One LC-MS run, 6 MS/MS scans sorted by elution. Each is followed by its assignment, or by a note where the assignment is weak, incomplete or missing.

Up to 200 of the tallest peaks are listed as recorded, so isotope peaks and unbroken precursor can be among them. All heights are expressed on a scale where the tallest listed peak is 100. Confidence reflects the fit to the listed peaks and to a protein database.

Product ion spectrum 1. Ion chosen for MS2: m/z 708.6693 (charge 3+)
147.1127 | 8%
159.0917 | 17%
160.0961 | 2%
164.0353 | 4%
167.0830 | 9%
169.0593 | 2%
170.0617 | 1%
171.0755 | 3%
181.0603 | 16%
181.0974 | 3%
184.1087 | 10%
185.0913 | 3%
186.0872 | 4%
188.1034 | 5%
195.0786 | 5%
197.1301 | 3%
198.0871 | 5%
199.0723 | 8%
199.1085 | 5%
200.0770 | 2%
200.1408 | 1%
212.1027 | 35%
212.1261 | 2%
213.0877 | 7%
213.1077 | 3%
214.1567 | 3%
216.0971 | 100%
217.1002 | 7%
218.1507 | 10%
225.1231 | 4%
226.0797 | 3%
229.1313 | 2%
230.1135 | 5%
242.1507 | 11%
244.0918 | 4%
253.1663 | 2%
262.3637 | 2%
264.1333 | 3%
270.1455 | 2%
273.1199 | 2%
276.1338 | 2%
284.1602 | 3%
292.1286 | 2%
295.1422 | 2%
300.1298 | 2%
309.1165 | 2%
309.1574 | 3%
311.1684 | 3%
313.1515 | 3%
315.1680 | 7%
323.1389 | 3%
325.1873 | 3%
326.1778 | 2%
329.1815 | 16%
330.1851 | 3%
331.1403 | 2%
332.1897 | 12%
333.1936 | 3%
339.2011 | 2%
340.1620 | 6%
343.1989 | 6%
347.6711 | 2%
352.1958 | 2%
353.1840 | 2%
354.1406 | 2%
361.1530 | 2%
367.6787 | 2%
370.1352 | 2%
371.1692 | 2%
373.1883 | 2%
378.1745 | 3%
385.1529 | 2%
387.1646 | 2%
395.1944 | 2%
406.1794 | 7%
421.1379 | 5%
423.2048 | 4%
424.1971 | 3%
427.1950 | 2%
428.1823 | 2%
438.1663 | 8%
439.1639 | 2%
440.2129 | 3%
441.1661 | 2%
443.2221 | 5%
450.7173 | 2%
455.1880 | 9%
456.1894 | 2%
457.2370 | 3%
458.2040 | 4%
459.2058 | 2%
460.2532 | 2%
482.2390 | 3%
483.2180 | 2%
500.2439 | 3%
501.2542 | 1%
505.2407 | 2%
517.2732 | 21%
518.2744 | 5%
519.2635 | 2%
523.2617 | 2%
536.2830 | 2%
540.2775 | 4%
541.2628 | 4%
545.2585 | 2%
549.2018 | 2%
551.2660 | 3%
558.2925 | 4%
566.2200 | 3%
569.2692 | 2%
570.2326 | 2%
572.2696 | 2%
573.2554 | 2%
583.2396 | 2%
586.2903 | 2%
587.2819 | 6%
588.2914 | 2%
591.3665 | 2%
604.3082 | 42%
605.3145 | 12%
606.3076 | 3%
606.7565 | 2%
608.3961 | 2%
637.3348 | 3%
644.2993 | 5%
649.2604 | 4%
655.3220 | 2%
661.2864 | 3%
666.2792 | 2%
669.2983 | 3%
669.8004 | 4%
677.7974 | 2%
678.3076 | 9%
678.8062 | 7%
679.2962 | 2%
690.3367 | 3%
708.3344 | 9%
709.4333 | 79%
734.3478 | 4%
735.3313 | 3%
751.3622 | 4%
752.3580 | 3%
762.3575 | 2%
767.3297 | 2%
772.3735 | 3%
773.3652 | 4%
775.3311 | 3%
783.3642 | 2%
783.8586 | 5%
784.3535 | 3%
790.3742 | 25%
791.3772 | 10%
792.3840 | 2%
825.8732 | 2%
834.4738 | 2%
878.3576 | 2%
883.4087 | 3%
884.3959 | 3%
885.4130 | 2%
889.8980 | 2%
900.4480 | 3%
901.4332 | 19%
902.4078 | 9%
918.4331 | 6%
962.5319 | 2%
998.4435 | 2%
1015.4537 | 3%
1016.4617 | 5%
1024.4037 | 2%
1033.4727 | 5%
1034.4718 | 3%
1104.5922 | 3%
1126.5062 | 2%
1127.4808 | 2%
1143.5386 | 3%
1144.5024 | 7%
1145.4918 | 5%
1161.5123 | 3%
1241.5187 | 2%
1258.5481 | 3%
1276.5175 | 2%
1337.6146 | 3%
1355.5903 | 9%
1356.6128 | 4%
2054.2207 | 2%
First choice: SQIQTPNPNQ[-17.0265]DQWSGQNAK
Reliability: 40%
Not ruled out: SQIQTPNPN[-17.0265]QDQWSGQNAK, 30%
Measured neutral mass: 2122.986 Da
Peak labels for the leading candidate: b2 = 216.0971, y6 = 604.3082, int PN = 212.1027, y7 = 790.3742, y5 = 517.2732, y8-17 = 901.4332, immonium W = 159.0917, b3 = 329.1815, y6+i = 605.3145, y3 = 332.1897, int QI = 242.1507, y2 = 218.1507, int PN-28 = 184.1087, y7+i = 791.3772, y12 = 1355.5903, y12^2 = 678.3076, y1 = 147.1127, b2-17 = 199.0723, y12^2+i = 678.8062, y3-17 = 315.1680, y10 = 1144.5024, b2+i = 217.1002, y8 = 918.4331, int IQT = 343.1989, y6-17 = 587.2819, y9 = 1033.4727, int QT = 230.1135, y4-17 = 443.2221, b2-18 = 198.0871, y9-17 = 1016.4617, a2 = 188.1034, y14^2 = 783.8586, y5+i = 518.2744, int TP = 199.1085, b5-18 = 540.2775, b5 = 558.2925, b7-18 = 751.3622, y12-17^2 = 669.8004, int DQ = 244.0918, y7-17 = 773.3652, int GQ = 186.0872, b5-17 = 541.2628, int PNPNQ[-17.0265]D = 649.2604, b4-17 = 440.2129, y5-17 = 500.2439, int PNQ[-17.0265]DQ = 566.2200, y9-18 = 1015.4537, int IQT-18 = 325.1873, y13^2 = 735.3313, y14^2+i = 784.3535, y9+i = 1034.4718, b3+i = 330.1851, b3-18 = 311.1684, int TP-18 = 181.0974, y8-18 = 900.4480, y14-17^2 = 775.3311, int QI-28 = 214.1567, y11 = 1258.5481, int TPN = 313.1515, y12-18^2 = 669.2983, int PN+i = 213.1077, y3+i = 333.1936, y7-18 = 772.3735, b6-18 = 637.3348, b4 = 457.2370, int PNP = 309.1574, y6-18 = 586.2903, y10-17 = 1127.4808, int GQN = 300.1298, y7+2i = 792.3840, int SGQ = 273.1199, int TPN-18 = 295.1422, int WSG = 331.1403, y4 = 460.2532, int GQNA = 371.1692, immonium W+i = 160.0961, y8-18^2 = 450.7173, y10-18 = 1126.5062, y15-17^2 = 825.8732, y11-17 = 1241.5187, y16-17^2 = 889.8980, int SGQN = 387.1646, b2-17+i = 200.0770, y2-18 = 200.1408

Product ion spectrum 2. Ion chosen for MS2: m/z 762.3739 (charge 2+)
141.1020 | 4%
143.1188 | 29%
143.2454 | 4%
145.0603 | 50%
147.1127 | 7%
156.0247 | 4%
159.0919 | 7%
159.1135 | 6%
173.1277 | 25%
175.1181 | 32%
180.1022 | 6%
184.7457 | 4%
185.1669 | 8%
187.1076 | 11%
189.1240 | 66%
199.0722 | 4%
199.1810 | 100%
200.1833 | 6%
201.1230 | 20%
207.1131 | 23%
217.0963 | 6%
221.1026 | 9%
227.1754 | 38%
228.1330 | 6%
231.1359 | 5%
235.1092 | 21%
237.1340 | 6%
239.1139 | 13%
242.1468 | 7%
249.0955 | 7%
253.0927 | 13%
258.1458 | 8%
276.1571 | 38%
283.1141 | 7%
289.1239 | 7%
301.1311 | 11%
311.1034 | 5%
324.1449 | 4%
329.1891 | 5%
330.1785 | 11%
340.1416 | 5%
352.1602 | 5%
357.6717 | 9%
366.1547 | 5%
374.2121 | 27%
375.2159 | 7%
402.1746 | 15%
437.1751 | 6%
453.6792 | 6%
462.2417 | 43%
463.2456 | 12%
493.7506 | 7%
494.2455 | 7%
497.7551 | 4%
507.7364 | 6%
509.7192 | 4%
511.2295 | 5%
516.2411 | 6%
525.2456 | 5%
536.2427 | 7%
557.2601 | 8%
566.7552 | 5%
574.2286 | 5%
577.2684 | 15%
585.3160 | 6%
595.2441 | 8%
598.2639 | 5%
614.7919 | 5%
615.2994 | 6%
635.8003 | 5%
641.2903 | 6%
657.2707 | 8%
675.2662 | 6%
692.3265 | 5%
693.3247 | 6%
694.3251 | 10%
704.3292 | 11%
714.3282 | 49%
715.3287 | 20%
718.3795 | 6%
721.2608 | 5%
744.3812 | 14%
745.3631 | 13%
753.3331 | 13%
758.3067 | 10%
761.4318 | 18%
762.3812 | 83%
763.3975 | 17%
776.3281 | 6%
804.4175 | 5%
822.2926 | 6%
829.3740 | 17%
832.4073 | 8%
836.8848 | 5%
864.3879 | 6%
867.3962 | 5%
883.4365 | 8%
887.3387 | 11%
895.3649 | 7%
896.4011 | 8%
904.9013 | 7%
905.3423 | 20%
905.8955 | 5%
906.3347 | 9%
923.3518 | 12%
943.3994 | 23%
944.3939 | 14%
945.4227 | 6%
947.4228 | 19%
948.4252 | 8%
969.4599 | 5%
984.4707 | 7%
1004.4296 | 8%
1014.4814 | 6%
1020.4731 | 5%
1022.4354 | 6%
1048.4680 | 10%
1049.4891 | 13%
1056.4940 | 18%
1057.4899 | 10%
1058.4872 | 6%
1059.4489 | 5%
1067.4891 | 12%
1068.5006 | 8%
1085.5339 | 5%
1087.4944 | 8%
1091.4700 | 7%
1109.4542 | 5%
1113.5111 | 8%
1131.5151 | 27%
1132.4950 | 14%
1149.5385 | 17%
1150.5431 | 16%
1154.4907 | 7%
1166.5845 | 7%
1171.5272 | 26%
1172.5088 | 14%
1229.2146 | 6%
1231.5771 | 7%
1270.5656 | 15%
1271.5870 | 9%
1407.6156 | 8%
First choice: LIM[+15.9949]YSAHDTTVSGL
Reliability: 99%
Not ruled out: none
Mods: oxidation on M3 | Error: -0.3 ppm | Organism: Homo sapiens | Measured neutral mass: 1522.733 Da
Peak labels: a2 = 199.1810, prec^2 = 762.3812, y2 = 189.1240, b2 = 227.1754, y3 = 276.1571, b3 = 374.2121, b10-18 = 1131.5151, b8 = 947.4228, b10 = 1149.5385, b10+i = 1150.5431, b9 = 1048.4680, b8-64 = 883.4365, y3-18 = 258.1458, b7 = 832.4073, b8+i = 948.4252, y10^2 = 494.2455, b3+i = 375.2159, a2+i = 200.1833, y10-18 = 969.4599, b10-64 = 1085.5339

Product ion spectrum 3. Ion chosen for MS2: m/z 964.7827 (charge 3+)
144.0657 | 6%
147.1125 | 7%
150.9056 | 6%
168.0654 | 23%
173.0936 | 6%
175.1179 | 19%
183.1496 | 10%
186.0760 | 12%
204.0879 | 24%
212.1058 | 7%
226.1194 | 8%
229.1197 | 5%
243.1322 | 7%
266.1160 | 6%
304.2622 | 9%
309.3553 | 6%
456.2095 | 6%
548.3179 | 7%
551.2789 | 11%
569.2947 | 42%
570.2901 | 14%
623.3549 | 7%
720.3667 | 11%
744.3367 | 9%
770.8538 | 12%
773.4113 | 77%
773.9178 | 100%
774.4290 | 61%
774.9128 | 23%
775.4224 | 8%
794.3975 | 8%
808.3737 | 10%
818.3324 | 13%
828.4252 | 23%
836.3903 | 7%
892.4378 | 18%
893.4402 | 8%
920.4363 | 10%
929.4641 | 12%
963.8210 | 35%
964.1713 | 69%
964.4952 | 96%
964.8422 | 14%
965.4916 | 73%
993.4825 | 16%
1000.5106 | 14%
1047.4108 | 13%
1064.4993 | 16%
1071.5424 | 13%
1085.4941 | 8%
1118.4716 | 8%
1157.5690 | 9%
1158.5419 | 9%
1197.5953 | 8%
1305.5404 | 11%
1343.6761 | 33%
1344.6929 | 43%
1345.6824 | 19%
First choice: VGDSPIPGAGAYADDTAGAAAATGN[+0.9840]GDILM[+15.9949]R
Reliability: 85%
Not ruled out: none
Mods: deamidation on N25 and oxidation on M30 | Error: +0.7 ppm | Organism: Homo sapiens | Measured neutral mass: 2891.326 Da
Peak labels: b6 = 569.2947, y1 = 175.1179, y10 = 1064.4993, y9 = 993.4825, y11-64 = 1071.5424, y9-64 = 929.4641, y6 = 720.3667, b6-18 = 551.2789, y23^2 = 1085.4941, b9 = 794.3975, y4 = 548.3179, b5 = 456.2095

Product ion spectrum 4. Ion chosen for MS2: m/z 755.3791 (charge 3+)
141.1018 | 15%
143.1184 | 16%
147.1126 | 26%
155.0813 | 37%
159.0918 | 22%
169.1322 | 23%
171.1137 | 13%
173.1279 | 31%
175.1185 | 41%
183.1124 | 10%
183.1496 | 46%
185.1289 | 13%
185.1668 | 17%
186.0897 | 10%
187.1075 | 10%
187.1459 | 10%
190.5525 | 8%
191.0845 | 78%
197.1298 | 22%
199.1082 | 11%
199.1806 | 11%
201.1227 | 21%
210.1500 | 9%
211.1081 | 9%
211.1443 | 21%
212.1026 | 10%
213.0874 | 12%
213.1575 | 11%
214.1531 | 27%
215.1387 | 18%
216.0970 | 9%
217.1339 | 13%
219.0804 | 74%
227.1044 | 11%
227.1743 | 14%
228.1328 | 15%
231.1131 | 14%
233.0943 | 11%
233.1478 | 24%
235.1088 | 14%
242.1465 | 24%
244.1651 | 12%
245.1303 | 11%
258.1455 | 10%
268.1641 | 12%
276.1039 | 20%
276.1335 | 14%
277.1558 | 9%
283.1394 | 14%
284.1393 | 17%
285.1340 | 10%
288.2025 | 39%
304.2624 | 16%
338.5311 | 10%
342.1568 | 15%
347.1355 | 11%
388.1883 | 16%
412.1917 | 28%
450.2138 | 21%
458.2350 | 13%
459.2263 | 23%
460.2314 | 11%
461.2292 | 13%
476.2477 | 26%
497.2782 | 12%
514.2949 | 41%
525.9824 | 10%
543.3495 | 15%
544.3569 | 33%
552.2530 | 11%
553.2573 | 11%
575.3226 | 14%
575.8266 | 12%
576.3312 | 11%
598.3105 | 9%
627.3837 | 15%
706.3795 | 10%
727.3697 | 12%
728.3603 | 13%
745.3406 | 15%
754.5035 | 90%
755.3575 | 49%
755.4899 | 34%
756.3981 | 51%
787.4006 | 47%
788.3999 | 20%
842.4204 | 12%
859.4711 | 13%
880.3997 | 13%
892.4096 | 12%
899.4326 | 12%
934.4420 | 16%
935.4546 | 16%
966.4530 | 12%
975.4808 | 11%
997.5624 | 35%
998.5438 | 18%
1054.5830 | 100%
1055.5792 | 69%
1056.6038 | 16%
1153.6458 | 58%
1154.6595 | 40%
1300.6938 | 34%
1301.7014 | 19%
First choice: M[+15.9949]AGAFQFGHFVGPIC[+57.0215]LPELR with an M+1 precursor
Reliability: 98%
Not ruled out: none
Mods: oxidation on M1 and carbamidomethylation on C15 | Organism: Homo sapiens | Measured neutral mass: 2263.115 Da (M+1 peak)
Peak labels: y9 = 1054.5830, a2 = 191.0845, b2 = 219.0804, y9+i = 1055.5792, y10 = 1153.6458, y6 = 787.4006, y1 = 175.1185, y4 = 514.2949, y2 = 288.2025, b2-64 = 155.0813, y8 = 997.5624, y11 = 1300.6938, b3 = 276.1039, y6+i = 788.3999, y11+i = 1301.7014, y5 = 627.3837, int FGH = 342.1568, int GAF = 276.1335, b4-64 = 283.1394, int GPI = 268.1641, y4-17 = 497.2782, b4 = 347.1355, b3-64 = 212.1026

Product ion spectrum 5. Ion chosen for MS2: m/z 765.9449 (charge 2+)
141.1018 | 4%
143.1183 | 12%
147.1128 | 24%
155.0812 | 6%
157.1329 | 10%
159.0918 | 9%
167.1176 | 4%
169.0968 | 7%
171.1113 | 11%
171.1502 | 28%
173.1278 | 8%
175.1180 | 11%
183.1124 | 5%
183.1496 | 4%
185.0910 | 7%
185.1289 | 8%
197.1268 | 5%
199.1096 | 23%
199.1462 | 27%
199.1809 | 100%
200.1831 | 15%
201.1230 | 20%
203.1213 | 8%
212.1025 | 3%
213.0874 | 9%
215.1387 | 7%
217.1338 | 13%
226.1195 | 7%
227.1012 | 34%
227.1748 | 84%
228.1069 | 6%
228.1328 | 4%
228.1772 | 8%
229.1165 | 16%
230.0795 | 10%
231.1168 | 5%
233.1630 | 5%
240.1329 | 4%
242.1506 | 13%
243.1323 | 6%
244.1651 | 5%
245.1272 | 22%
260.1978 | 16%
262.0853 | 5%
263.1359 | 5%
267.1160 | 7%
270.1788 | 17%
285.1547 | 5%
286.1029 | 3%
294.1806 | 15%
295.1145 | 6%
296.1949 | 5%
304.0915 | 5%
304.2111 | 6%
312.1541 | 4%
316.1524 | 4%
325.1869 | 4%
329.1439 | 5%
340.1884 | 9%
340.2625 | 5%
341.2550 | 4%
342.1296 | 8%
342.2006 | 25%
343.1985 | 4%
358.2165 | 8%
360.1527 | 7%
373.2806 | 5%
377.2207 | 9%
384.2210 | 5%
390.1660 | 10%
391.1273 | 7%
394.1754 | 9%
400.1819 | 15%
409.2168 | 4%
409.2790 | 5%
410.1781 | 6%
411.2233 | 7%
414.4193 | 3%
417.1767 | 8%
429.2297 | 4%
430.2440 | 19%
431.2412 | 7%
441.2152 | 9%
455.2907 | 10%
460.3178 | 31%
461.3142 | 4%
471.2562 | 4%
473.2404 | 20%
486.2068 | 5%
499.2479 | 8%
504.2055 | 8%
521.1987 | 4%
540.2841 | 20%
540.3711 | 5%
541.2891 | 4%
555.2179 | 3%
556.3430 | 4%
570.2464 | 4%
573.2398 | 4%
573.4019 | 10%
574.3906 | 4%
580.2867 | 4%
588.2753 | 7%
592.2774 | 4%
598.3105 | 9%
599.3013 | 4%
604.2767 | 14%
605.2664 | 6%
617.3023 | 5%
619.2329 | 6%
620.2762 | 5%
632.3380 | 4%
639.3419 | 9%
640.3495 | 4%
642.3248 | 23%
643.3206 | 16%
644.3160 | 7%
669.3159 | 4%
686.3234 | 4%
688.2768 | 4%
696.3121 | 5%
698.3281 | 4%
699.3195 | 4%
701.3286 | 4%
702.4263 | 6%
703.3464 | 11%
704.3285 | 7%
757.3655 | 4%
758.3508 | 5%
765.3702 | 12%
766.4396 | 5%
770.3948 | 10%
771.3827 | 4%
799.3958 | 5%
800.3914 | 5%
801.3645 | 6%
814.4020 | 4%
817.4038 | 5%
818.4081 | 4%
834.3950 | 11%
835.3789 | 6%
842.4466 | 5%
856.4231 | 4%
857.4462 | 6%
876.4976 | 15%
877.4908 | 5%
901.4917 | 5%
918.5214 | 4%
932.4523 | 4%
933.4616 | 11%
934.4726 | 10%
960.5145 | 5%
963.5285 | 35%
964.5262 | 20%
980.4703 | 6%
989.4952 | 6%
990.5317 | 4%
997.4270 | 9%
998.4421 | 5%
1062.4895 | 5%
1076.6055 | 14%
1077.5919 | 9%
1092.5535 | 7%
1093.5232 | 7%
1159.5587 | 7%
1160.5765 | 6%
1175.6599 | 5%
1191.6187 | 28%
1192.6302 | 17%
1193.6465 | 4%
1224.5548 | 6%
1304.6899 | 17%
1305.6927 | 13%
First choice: LLLDLSC[+71.0371]EISLLK
Reliability: 90%
Not ruled out: none
Mods: propionamide on C7 | Error: +0.9 ppm | Organism: Homo sapiens | Measured neutral mass: 1529.875 Da
Peak labels: a2 = 199.1809, b2 = 227.1748, y8 = 963.5285, y4 = 460.3178, y10 = 1191.6187, int LLD = 342.2006, y1 = 147.1128, y8+i = 964.5262, y10+i = 1192.6302, y11 = 1304.6899, y2 = 260.1978, y7 = 876.4976, a2+i = 200.1831, y9 = 1076.6055, y11+i = 1305.6927, y5 = 573.4019, b4 = 455.2907, b2+i = 228.1772, int SC[+71.0371]E = 391.1273, y6 = 702.4263, y3 = 373.2806, b3 = 340.2625, int DLS = 316.1524

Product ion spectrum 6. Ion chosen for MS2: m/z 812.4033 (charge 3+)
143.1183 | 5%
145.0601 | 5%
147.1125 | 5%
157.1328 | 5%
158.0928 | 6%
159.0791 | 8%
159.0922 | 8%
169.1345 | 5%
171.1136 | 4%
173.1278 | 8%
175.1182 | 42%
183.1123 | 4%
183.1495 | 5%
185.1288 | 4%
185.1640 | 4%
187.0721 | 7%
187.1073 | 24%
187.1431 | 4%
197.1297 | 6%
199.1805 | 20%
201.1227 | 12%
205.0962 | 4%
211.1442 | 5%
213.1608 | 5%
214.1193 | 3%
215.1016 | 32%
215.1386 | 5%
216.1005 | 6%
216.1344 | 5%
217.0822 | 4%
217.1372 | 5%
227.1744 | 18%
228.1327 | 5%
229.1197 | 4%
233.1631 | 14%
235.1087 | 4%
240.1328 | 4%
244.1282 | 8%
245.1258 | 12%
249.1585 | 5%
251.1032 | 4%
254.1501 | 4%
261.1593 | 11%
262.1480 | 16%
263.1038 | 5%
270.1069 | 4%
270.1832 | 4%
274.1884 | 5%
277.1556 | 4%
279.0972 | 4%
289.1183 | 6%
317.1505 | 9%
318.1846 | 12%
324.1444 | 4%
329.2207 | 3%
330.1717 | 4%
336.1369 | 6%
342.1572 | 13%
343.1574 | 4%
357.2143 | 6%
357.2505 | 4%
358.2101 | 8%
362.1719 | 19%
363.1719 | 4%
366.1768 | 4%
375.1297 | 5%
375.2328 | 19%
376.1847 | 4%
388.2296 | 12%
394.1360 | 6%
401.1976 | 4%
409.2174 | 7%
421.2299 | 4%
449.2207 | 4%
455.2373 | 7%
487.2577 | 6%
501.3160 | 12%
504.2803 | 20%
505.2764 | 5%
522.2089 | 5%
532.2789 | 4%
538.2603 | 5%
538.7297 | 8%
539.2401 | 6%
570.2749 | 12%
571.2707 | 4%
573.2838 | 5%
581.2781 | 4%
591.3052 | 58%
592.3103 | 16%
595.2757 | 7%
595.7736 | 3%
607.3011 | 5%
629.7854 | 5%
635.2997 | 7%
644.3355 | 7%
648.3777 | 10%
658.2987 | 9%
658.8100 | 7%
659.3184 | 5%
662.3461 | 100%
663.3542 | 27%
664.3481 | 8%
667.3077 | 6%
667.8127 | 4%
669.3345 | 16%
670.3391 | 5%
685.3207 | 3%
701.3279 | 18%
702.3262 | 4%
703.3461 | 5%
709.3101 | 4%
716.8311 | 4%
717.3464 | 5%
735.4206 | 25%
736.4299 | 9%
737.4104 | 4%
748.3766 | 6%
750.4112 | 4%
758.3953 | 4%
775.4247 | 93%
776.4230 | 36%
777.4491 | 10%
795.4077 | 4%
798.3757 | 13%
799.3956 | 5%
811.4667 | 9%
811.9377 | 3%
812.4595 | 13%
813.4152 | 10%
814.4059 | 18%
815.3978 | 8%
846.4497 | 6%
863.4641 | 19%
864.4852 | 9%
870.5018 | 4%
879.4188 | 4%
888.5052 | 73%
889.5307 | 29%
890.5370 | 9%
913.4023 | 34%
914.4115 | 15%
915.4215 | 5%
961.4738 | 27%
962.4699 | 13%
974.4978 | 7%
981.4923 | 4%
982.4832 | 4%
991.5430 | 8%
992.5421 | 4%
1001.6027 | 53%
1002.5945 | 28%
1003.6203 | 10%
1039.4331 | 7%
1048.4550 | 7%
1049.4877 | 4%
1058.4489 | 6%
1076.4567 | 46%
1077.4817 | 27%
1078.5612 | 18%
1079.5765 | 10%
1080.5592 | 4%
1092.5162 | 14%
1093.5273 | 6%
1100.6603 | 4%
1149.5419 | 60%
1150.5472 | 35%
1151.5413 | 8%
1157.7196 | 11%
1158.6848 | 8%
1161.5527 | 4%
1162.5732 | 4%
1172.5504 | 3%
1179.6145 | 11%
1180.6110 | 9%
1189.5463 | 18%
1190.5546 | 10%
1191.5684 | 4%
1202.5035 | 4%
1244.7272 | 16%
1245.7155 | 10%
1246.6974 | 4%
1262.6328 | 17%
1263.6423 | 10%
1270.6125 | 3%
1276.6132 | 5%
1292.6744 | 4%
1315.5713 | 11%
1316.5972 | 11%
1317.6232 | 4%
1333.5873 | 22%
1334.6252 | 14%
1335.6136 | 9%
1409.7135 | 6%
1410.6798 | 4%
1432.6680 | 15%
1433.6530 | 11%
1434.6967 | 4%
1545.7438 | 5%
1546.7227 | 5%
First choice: DAMGFLLMFDLTSQQSFLNVR with an M+2 precursor
Reliability: 90%
Not ruled out: none
Mods: none | Organism: Homo sapiens | Measured neutral mass: 2434.188 Da (M+2 peak)
Peak labels: y1 = 175.1182, y6 = 735.4206, y7 = 863.4641, y9 = 1078.5612, y4 = 501.3160, y3 = 388.2296, y10 = 1179.6145, y5 = 648.3777, y6+i = 736.4299, y10+i = 1180.6110, y8 = 991.5430, a2 = 159.0791, y8-17 = 974.4978, b2 = 187.0721, b6 = 635.2997, y8-18^2 = 487.2577, b7 = 748.3766, y1-17 = 158.0928, y7-17 = 846.4497, b4 = 375.1297, y2 = 274.1884, b5 = 522.2089, y8+i = 992.5421, y10-17 = 1162.5732, b8 = 879.4188, y11 = 1292.6744

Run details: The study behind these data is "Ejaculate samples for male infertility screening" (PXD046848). Taxonomy: Homo sapiens. The study compares the proteome of whole ejaculate with the proteomes of seminal plasma and spermatozoa separated from the same ejaculate. The aim is to judge whether ejaculate can serve as a simple specimen for protein markers of male fertility. Semen came from three healthy normozoospermic fertile donors; each fraction was measured by label-free shotgun proteomics with technical replicate injections. Recorded for this sample: material: whole ejaculate; clinical group: healthy normozoospermic fertile. Digestion: trypsin. These spectra were measured on Q Exactive HF.